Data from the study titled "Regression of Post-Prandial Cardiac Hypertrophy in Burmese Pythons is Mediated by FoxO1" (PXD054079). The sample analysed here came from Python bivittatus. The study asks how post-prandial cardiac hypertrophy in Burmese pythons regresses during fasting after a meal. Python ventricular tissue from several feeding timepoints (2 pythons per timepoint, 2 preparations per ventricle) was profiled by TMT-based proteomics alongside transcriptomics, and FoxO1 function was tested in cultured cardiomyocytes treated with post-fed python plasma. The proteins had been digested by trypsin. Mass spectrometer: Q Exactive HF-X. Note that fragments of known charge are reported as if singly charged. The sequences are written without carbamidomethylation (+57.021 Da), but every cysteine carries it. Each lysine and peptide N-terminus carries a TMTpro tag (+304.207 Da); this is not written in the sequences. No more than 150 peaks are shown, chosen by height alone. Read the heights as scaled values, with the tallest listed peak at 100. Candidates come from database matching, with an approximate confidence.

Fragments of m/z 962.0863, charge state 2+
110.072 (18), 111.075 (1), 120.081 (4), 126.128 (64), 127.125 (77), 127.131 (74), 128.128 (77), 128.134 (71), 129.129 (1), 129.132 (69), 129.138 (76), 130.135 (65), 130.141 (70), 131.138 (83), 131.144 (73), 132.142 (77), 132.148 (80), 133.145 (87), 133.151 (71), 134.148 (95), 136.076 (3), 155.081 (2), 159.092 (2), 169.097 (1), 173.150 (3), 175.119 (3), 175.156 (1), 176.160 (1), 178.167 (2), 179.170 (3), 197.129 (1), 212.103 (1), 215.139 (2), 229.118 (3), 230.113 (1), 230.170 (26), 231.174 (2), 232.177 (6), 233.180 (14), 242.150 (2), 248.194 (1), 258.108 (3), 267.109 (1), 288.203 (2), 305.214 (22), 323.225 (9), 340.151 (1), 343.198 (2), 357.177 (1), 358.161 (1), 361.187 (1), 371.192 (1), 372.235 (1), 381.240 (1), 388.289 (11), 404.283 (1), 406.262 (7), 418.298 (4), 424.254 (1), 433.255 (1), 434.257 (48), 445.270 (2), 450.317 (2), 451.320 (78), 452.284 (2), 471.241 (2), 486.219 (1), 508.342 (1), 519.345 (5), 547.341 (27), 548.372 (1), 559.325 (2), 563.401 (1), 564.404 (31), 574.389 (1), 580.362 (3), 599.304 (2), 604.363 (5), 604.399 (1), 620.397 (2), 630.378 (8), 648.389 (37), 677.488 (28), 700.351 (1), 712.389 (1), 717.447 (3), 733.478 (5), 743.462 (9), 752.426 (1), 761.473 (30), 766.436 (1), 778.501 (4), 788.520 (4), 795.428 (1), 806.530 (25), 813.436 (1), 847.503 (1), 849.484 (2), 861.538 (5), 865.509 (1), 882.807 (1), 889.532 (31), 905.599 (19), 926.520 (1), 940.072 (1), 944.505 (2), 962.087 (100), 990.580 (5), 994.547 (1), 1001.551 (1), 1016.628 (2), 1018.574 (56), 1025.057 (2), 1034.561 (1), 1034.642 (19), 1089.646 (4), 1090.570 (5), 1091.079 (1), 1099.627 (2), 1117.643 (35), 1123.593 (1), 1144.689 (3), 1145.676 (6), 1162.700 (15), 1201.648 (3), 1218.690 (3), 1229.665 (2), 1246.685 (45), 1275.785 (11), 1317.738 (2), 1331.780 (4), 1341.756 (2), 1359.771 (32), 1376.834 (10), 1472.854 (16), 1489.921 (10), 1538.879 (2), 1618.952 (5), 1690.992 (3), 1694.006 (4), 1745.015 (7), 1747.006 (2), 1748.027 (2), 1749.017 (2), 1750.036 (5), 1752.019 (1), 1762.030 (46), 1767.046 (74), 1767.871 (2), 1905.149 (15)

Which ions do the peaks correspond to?
451.320: y1 +K; 564.404: y2 +L; 677.488: y3 +L; 806.530: y4 +E; 905.599: y5 +V; 1034.642: y6 +E; 1162.700: y7 +Q; 1275.785: y8 +L; 1376.834: y9 +T; 1489.921: y10 +L; 434.257: b1 +E; 547.341: b2 +L; 648.389: b3 +T; 761.473: b4 +L; 889.532: b5 +Q; 1018.574: b6 +E; 1117.643: b7 +V; 1246.685: b8 +E; 1359.771: b9 +L; 1472.854: b10 +L; 788.520: y4-H2O; 1016.628: y6-H2O; 1144.689: y7-H2O; 1145.676: y7-NH3; 630.378: b3-H2O; 743.462: b4-H2O; 1001.551: b6-NH3; 1099.627: b7-H2O; 1229.665: b8-NH3; 1341.756: b9-H2O; 406.262: a1; 519.345: a2; 620.397: a3; 733.478: a4; 861.538: a5; 990.580: a6; 1089.646: a7; 1218.690: a8; 1331.780: a9; 962.087: prec^2+; 197.129: internal-LT-H2O; 215.139: internal-LT; 229.118: internal-EV; 230.113: internal-QE-CO; 242.150: internal-LQ; 258.108: internal-QE; 340.151: internal-EVE-H2O; 343.198: internal-TLQ; 357.177: internal-QEV; 358.161: internal-EVE; 371.192: internal-LQE; 471.241: internal-EVEL; 486.219: internal-QEVE; 305.214: intact tag; 126.128: reporter; 127.125: reporter; 127.131: reporter; 128.128: reporter; 128.134: reporter; 129.129: reporter; 129.132: reporter; 129.138: reporter; 130.135: reporter; 130.141: reporter; 131.138: reporter; 131.144: reporter; 132.142: reporter; 132.148: reporter; 133.145: reporter; 133.151: reporter; 134.148: reporter

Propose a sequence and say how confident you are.
1) ELTLQEVELLK (near certain)

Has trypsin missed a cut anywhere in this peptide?
No.

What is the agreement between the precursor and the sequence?
Since the calculated m/z is 962.0865, the error works out to -0.2 ppm.

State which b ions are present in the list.
b1, b2, b3, b4, b5, b6, b7, b8, b9 and b10.

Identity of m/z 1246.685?
The ion at m/z 1246.685 is b8, corresponding to the first 8 residues (ELTLQEVE), charge 1+.